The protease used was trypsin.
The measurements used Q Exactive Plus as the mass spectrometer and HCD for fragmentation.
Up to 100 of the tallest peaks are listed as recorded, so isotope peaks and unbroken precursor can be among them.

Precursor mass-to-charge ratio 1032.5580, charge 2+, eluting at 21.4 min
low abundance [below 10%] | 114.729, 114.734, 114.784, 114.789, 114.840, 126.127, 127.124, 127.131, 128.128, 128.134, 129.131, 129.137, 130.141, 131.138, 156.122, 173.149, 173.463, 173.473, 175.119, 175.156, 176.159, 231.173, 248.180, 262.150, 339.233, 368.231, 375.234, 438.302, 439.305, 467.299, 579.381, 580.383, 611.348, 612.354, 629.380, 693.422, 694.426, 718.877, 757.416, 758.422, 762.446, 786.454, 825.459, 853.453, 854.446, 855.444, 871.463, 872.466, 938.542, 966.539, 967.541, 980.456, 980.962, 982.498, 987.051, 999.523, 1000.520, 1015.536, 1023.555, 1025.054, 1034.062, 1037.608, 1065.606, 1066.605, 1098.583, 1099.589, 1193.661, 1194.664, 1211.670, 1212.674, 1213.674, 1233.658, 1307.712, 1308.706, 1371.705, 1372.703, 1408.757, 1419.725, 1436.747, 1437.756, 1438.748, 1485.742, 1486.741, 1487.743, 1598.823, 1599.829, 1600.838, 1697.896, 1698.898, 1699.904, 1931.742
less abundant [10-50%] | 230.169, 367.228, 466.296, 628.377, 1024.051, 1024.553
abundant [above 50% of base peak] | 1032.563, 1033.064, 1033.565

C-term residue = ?
Arginine, symbol R.

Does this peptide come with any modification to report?
Yes. Modification entry: a TMT 6/10/11-plex tag on the N-terminus and carbamidomethylation on C5.

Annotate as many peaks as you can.
175.12 (y1 +R) | 262.15 (y2 +S) | 375.23 (y3 +L) | 628.38 (y6 +PGV) | 757.42 (y7 +E) | 871.46 (y8 +N) | 999.52 (y9 +Q) | 1098.58 (y10 +V) | 1211.67 (y11 +L) | 1371.71 (y12 +C(cam)) | 1485.74 (y13 +N) | 1598.82 (y14 +L) | 1697.90 (y15 +V) | 367.23 (b1 +(tmt)-H) | 466.30 (b2 +V) | 579.38 (b3 +L) | 693.42 (b4 +N) | 853.45 (b5 +C(cam)) | 966.54 (b6 +L) | 1065.61 (b7 +V) | 1193.66 (b8 +Q) | 1307.71 (b9 +N) | 1436.75 (b10 +E) | 718.88 (b10^2) | 611.35 (y6-17) | 982.50 (y9-17) | 1419.73 (b10-17) | 339.23 (a1) | 438.30 (a2) | 825.46 (a5) | 938.54 (a6) | 1037.61 (a7) | 1408.76 (a10) | 1023.56 (precursor-18^2) | 1024.05 (precursor-17^2) | 1032.56 (precursor^2) | 230.17 (whole tag) | 126.13 (reporter ion) | 127.12 (reporter ion) | 127.13 (reporter ion) | 128.13 (reporter ion) | 128.13 (reporter ion) | 129.13 (reporter ion) | 129.14 (reporter ion) | 130.14 (reporter ion) | 131.14 (reporter ion) | 231.17 (whole tag M+1) | 368.23 (b1 M+1) | 439.31 (a2 M+1) | 467.30 (b2 M+1) | 580.38 (b3 M+1) | 612.35 (y6-17 M+1) | 629.38 (y6 M+1) | 694.43 (b4 M+1) | 758.42 (y7 M+1) | 872.47 (y8 M+1) | 967.54 (b6 M+1) | 1000.52 (y9 M+1) | 1024.55 (precursor-17^2 M+1) | 1025.05 (precursor-17^2 M+2) | 1033.06 (precursor^2 M+1) | 1033.57 (precursor^2 M+2) | 1034.06 (precursor^2 M+3) | 1066.61 (b7 M+1) | 1099.59 (y10 M+1) | 1194.66 (b8 M+1) | 1212.67 (y11 M+1) | 1213.67 (y11 M+2) | 1308.71 (b9 M+1) | 1372.70 (y12 M+1) | 1437.76 (b10 M+1) | 1438.75 (b10 M+2) | 1486.74 (y13 M+1) | 1487.74 (y13 M+2) | 1599.83 (y14 M+1) | 1600.84 (y14 M+2) | 1698.90 (y15 M+1) | 1699.90 (y15 M+2)

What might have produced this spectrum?
1. (tmt)-HVLNC(cam)LVQNEPGVLSR [high]

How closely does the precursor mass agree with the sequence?
The theoretical m/z is 1032.5647, which gives an error of -6.5 ppm.

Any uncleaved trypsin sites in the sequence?
No.

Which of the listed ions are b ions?
b1, b2, b3, b4, b5, b6, b7, b8, b9 and b10.